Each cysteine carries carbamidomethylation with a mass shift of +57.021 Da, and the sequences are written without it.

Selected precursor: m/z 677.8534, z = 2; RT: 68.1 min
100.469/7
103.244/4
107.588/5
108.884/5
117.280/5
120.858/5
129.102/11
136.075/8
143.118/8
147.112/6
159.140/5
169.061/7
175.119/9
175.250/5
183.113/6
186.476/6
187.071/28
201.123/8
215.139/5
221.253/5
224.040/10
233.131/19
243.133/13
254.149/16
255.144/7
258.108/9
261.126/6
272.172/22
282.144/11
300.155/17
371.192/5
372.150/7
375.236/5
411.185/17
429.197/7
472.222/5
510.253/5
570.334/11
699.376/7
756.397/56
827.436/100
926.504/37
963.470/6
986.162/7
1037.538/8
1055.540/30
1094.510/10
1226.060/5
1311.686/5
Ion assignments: 827.44 -> y8, 756.40 -> y7, 926.50 -> y9, 1055.54 -> y10, 187.07 -> b2, 272.17 -> y2, 411.19 -> b4-18, 300.16 -> b3, 243.13 -> IE internal, 570.33 -> y5, 282.14 -> b3-18, 258.11 -> AGE internal, 175.12 -> y1, 1037.54 -> y10-18, 429.20 -> b4, 169.06 -> b2-18, 255.14 -> y2-17, 372.15 -> AGEN internal, 699.38 -> y6, 215.14 -> IE-28 internal, 510.25 -> b5-18
Suggested sequence: EGIEVAGENALPR [confident, 99%]
Modifications: none
Precursor error: +2.5 ppm
Intensity explained: 67%
Cleavages seen: 9 of 12
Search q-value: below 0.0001
Neutral mass: 1353.692 Da

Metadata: The sample: organism: Arabidopsis thaliana; strain: Col-0; material: purified chloroplasts from rosette leaves; time: about 9 weeks after sowing; medium: potting mix, short day (10 h light); extract: PreOmics iST lysis, S-trap tryptic digest. Proteins were cut into peptides with trypsin. Note that the data were acquired on Q Exactive HF with HCD fragmentation.